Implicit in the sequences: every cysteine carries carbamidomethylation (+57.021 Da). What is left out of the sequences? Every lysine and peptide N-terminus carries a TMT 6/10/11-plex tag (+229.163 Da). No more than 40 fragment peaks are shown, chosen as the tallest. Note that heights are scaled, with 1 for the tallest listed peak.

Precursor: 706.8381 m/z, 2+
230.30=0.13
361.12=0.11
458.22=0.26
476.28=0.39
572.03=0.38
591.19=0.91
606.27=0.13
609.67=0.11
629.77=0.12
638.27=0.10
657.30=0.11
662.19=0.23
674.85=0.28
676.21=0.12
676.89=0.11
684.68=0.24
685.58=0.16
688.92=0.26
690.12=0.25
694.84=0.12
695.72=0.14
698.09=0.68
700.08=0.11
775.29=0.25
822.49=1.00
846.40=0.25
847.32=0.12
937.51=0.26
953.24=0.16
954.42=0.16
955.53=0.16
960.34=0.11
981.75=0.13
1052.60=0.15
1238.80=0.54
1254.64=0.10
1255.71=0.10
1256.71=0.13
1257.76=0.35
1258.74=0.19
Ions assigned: y5 (638.27) | y7 (822.49) | y8 (937.51) | y9 (1052.60) | b1 (361.12) | b2 (476.28) | b3 (591.19) | b4 (662.19) | b5 (775.29) | b6 (846.40) | b7 (960.34) | b9 (1238.80) | b2-H2O (458.22) | p-H2O^2+ (698.09) | b6 13C (847.32)
Best candidate: MDDAIANYDR (high, 99%)
Monoisotopic mass: 1411.6605 Da | Precursor error: +0.8 ppm | Explained intensity: 56% | Cleavages seen: 8 of 9 | Protein: protein O-GlcNAc transferase (PAPYR_5414, A0ABQ8UQ94) | Organism: Paratrimastix pyriformis | Measured neutral mass: 1411.662 Da | Residues the ladder does not order: Y8-D9

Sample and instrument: Species sampled: Paratrimastix pyriformis. Experimental condition: material: cells; tmt channels: differential centrifugation subcellular fractions (LOPIT). Protease used: trypsin. Spectra were recorded on Orbitrap Fusion using CID fragmentation. The fragment scans are low resolution (about ±0.5 m/z).